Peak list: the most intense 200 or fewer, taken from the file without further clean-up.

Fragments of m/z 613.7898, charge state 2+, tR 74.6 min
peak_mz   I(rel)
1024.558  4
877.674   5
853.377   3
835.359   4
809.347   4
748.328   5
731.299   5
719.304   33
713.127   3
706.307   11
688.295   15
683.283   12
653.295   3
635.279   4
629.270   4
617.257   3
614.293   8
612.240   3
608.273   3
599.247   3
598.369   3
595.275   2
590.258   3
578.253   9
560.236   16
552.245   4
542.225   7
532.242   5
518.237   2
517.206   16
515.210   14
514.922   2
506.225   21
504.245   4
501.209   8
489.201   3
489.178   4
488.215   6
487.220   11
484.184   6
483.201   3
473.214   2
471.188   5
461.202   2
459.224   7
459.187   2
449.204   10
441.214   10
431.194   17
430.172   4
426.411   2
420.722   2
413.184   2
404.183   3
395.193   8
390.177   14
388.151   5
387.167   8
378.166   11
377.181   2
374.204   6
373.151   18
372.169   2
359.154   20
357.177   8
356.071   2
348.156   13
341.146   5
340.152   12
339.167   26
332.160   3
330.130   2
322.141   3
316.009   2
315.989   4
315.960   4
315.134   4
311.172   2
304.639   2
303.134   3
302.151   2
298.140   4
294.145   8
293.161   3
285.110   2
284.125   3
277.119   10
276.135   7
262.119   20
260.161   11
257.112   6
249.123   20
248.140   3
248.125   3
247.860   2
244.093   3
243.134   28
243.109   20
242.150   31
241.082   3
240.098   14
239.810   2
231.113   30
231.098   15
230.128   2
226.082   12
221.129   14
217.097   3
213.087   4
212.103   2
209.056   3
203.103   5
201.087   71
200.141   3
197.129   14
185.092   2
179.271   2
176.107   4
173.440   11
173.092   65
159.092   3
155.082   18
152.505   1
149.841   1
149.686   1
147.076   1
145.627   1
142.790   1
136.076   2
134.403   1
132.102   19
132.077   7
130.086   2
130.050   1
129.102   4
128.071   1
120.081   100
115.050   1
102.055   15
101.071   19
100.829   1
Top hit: AEFTEQFNQL (very strong, 99%)
Elemental formula: C55H79N13O19
Calculated monoisotopic mass: 1225.5615 Da
Share of listed intensity explained: 45%
Cleavages seen: 8 of 9
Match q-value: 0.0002
Fragment annotation:
132.102 → y1
260.161 → y2
374.204 → y3
201.087 → b2
348.156 → b3
449.204 → b4
578.253 → b5
706.307 → b6
853.377 → b7
242.150 → y2-18
243.134 → y2-17
357.177 → y3-17
504.245 → y4-17
431.194 → b4-18
560.236 → b5-18
688.295 → b6-18
835.359 → b7-18
173.092 → a2
341.146 → internal TEQ-18
359.154 → internal TEQ
378.166 → internal EFT
390.177 → internal QFN
506.225 → internal FTEQ
518.237 → internal QFNQ
101.071 → imm. Q
102.055 → imm. E
120.081 → imm. F

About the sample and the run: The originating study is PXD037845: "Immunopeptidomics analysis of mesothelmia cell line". The sample originates from Homo sapiens. Protease: none. Instrument used: Orbitrap Fusion.